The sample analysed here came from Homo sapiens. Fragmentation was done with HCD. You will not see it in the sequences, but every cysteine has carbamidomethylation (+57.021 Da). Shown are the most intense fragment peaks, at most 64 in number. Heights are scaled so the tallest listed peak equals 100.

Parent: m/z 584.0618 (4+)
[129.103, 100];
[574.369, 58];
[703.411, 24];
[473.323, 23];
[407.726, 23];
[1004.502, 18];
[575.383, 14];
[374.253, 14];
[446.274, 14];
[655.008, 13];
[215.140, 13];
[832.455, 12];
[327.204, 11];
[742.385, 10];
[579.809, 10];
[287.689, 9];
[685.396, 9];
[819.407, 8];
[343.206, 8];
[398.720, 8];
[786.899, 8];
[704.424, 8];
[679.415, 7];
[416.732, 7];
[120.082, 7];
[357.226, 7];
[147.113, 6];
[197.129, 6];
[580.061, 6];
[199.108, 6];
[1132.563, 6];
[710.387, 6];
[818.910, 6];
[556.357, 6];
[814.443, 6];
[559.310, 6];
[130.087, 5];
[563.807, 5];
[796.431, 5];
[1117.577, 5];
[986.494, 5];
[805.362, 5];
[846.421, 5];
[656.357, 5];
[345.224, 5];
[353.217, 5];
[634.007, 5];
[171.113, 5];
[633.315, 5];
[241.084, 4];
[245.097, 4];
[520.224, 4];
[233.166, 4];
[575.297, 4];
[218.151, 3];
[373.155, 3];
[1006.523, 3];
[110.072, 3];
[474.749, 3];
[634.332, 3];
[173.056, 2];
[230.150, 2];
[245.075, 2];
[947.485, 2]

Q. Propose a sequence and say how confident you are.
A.
1. ELKPTKPM(+15.99)QFLGDEETVRKA	high

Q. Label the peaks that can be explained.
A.
imm. F 120.08
internal LG 171.11
internal GD 173.06
internal PT 199.11
a2 215.14
y2 218.15
internal TK 230.15
internal PM(+15.99) 245.10
y5++ 287.69
internal KPT 327.20
y6-H2O++ 343.21
b3-H2O 353.22
y3-NH3 357.23
internal PM(+15.99)Q 373.16
y3 374.25
y7-H2O++ 407.73
y7++ 416.73
y4 473.32
internal PM(+15.99)QF 520.22
y5-H2O 556.36
y5 574.37
precursor-NH3++++ 579.81
precursor-NH3++++ isotope 580.06
y17+++ 655.01
b11-H2O++ 656.36
b6-H2O 679.42
y6-H2O 685.40
y6 703.41
b13-H2O++ 742.39
y7-H2O 814.44
y14++ 818.91
y14++ isotope 819.41
y7 832.46
y8 947.49
y9-H2O 986.49
y9 1004.50

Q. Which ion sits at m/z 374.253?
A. At m/z 374.253: y3, corresponding to the last 3 residues (RKA), charge 1+.

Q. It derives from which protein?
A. Phosphoglycerate mutase 2 (PGAM2, P15259), residues 223 to 242.

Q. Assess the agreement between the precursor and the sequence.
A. The calculated m/z is 584.0597, so the error is +3.6 ppm.